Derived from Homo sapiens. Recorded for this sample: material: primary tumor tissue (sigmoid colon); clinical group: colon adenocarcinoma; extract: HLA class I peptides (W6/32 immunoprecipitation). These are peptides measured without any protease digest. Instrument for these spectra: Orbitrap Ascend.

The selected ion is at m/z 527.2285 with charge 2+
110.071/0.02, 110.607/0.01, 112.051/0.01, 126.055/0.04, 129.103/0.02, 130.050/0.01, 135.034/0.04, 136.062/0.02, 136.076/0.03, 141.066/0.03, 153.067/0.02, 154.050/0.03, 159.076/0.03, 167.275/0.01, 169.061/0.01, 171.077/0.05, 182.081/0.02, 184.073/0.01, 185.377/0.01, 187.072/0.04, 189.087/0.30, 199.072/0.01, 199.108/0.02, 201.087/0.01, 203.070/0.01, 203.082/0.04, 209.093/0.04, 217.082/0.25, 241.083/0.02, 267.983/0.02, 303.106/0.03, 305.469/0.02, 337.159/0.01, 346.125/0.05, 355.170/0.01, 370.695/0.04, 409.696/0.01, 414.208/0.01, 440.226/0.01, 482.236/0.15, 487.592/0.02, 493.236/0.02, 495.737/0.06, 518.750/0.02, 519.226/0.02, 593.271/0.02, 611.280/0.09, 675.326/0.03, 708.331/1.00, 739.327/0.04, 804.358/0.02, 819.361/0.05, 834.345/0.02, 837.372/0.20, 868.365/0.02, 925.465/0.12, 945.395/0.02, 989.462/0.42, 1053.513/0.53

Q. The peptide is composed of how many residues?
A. The peptide is 9 residues long.

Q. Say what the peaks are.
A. immonium Y = 136.08; EG-CO internal = 159.08; EG-H2O internal = 169.06; y(1) = 182.08; EG internal = 187.07; a(2) = 189.09; b(2)-H2O = 199.07; b(2) = 217.08; b(3) = 346.13; PEGR internal = 440.23; y(4) = 482.24; y(5)-H2O = 593.27; y(5) = 611.28; y(6) = 708.33; y(7)-H2O = 819.36; y(7) = 837.37

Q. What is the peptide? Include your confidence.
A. SEEPEGRSY (0.99)